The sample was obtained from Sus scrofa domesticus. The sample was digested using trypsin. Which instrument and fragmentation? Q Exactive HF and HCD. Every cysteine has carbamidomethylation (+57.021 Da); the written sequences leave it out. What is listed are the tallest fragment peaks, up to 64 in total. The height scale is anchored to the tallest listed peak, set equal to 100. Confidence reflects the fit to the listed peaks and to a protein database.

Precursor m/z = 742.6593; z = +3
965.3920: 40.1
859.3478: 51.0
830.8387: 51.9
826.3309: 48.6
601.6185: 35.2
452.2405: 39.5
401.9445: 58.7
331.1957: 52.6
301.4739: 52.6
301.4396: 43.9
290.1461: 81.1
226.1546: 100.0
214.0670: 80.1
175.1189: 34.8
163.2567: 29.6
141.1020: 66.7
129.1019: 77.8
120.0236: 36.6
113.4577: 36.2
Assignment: APKPDGPGGGPGGSHMGGSYGDDR (very likely, 90%)
Mods: none
Elemental formula: C91H136N30O34S
Bonds covered: 6 of 23
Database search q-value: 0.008
Precursor neutral mass: 2224.956 Da
Residues whose order the peaks leave open: A1-K3, P4-D5, P7-M16, G17-D22
Interpreted peaks: {"290.1461": "y2", "141.1020": "a2", "830.8387": "y18^2", "859.3478": "y19^2", "826.3309": "y8", "965.3920": "y21^2", "175.1189": "y1"}